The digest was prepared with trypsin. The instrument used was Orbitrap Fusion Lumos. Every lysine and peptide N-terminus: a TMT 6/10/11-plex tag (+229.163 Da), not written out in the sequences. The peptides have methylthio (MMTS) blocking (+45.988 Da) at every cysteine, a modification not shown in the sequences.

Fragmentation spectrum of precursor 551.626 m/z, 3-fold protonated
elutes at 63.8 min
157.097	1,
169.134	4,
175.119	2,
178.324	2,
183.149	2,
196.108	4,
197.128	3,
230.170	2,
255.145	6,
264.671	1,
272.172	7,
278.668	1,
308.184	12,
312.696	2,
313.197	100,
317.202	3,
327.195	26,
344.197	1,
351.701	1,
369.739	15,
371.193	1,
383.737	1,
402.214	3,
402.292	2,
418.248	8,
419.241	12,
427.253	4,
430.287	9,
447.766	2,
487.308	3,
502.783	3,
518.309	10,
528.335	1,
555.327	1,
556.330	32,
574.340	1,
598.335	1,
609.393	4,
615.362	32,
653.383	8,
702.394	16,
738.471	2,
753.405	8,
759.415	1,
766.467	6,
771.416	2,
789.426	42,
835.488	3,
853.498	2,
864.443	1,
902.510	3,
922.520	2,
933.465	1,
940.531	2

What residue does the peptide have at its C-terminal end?
The residue is arginine (R).

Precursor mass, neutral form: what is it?
That works out to 1651.856 Da: (m/z − 1.00728) × 3.

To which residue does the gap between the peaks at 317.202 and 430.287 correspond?
A residue mass of 113.084, that of leucine or isoleucine (L/I), matches the observed gap of 113.085.

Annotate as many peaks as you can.
175.119 = y1 +R | 272.172 = y2 +P | 419.241 = y3 +F | 518.309 = y4 +V | 615.362 = y5 +P | 308.184 = y5^2 | 702.394 = y6 +S | 351.701 = y6^2 | 789.426 = y7 +S | 902.510 = y8 +L | 317.202 = b1 +S | 430.287 = b2 +L | 487.308 = b3 +G | 864.443 = b6 +S(+79.97)PL | 255.145 = y2-NH3 | 402.214 = y3-NH3 | 598.335 = y5-NH3 | 771.416 = y7-H2O | 556.330 = b4-H3PO4 | 653.383 = b5-H3PO4 | 766.467 = b6-H3PO4 | 853.498 = b7-H3PO4 | 933.465 = b7-H2O | 940.531 = b8-H3PO4 | 402.292 = a2 | 169.134 = PV-CO internal | 197.128 = PV internal | 344.197 = PVF internal | 371.193 = SSPV internal | 230.170 = cleaved tag

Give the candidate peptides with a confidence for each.
SLGS(+79.97)PLSSPVFPR
Reliability: confident, 99%

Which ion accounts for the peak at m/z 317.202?
m/z 317.202 is b1: the first residue (S), charge 1+.